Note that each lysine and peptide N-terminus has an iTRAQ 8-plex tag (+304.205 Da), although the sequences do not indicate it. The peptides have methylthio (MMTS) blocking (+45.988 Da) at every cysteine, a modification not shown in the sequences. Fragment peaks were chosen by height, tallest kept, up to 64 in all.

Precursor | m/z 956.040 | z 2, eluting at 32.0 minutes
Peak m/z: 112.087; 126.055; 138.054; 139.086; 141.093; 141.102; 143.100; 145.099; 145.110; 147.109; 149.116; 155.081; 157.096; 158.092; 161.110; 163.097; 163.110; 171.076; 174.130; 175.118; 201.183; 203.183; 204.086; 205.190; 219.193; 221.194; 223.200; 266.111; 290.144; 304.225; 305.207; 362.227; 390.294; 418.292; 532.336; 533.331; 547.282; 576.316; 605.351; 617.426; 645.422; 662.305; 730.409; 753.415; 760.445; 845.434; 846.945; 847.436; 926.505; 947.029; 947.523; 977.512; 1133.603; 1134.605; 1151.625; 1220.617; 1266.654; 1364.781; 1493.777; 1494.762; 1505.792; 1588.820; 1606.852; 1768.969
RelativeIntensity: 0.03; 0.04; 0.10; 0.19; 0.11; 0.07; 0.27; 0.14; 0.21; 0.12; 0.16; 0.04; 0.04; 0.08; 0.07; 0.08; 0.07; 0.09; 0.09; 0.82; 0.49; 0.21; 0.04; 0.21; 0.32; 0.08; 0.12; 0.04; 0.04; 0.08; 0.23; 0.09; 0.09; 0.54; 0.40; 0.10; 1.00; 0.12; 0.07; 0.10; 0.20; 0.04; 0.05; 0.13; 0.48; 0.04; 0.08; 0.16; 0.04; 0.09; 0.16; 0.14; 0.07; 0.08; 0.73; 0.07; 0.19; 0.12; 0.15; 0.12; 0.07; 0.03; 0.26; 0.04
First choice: INLN(deam)GKDGSIDR, probability 0.99
Matched intensity: 52%; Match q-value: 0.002
Labelled peaks: y1 = 175.12, y2 = 290.14, y5 = 547.28, y6 = 662.31, y8 = 1151.63, y8^2 = 576.32, y9 = 1266.65, y11 = 1493.78, b1 = 418.29, b2 = 532.34, b3 = 645.42, b4 = 760.45, b7 = 1364.78, y1-NH3 = 158.09, y8-H2O = 1133.60, y8-NH3 = 1134.61, a1 = 390.29, a3 = 617.43, precursor-H2O^2 = 947.03, precursor-NH3^2 = 947.52, internal N(deam)GK = 605.35, imm(R-NH3) = 112.09

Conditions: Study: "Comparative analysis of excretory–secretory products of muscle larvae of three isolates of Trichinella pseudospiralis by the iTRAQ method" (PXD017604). Source species: Trichinella pseudospiralis. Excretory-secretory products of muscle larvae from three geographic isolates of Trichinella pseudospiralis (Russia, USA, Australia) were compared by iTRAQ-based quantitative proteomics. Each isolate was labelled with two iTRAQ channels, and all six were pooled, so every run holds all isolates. Sample conditions: material: excretory-secretory products of muscle larvae; time: muscle larva stage; isolates mixed: USA, Australia, Russia (2 channels each). Peptides were generated by digestion with trypsin. Note that the instrument was Q Exactive.